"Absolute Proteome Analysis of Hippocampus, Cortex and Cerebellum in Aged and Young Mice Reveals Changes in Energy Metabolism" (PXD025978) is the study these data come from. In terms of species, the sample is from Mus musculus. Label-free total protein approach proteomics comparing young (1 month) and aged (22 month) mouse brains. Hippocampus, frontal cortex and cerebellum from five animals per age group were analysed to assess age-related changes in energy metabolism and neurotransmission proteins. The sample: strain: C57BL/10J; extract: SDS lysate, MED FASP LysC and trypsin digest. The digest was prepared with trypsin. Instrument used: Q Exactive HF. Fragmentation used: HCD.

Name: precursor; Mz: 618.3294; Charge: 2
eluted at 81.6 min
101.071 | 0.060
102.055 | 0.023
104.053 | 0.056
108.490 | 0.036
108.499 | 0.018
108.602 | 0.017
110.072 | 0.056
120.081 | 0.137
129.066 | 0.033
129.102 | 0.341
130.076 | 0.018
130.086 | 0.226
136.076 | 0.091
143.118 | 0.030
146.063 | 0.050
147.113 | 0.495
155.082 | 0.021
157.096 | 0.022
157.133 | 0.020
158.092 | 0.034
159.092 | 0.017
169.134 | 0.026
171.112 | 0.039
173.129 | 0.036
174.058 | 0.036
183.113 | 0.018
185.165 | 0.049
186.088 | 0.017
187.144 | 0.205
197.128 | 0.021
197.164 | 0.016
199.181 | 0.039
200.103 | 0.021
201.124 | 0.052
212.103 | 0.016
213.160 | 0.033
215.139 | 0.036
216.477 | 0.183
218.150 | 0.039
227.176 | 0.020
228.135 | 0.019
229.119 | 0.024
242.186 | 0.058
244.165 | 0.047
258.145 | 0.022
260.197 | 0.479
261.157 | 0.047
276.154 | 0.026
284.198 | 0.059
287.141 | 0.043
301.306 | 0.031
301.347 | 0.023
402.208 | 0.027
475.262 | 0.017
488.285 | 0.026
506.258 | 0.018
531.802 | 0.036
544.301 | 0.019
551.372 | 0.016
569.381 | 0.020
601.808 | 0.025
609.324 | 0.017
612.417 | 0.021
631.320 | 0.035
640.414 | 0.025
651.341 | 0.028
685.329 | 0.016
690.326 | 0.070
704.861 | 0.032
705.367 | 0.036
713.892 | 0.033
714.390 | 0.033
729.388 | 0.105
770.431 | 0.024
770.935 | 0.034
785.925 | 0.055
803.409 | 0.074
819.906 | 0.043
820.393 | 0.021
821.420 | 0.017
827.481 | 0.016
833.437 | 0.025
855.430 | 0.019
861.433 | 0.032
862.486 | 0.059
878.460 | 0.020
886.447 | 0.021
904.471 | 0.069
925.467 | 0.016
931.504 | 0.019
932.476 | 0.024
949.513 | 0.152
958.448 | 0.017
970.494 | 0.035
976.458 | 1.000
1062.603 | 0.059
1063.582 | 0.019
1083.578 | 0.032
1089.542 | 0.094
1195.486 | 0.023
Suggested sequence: [Acetyl]-MISTRVMDIK
Confidence in the match: secure, 99%
Chemical formula: C52H94N14O16S2
Theoretical neutral mass: 1234.6414 Da
Explained intensity: 56%
Backbone bonds with an ion: 7 of 9
Protein: Capping protein inhibiting regulator of actin like (Cracdl, E9Q3M9)
Taxon: Mus musculus
Order taken from the database: T4-R5, V6-M7
Fragment assignments: 147.11 = y1 | 260.20 = y2 | 862.49 = y7 | 949.51 = y8 | 475.26 = y8^2 | 1062.60 = y9 | 531.80 = y9^2 | 174.06 = b1 | 287.14 = b2 | 631.32 = b5 | 861.43 = b7 | 976.46 = b8 | 1089.54 = b9 | 129.10 = y1-H2O | 130.09 = y1-NH3 | 242.19 = y2-H2O | 931.50 = y8-H2O | 958.45 = b8-H2O | 146.06 = a1 | 833.44 = a7 | 609.32 = precursor-H2O^2 | 173.13 = IS-CO internal | 183.11 = IS-H2O internal | 201.12 = IS internal | 229.12 = DI internal | 104.05 = M immonium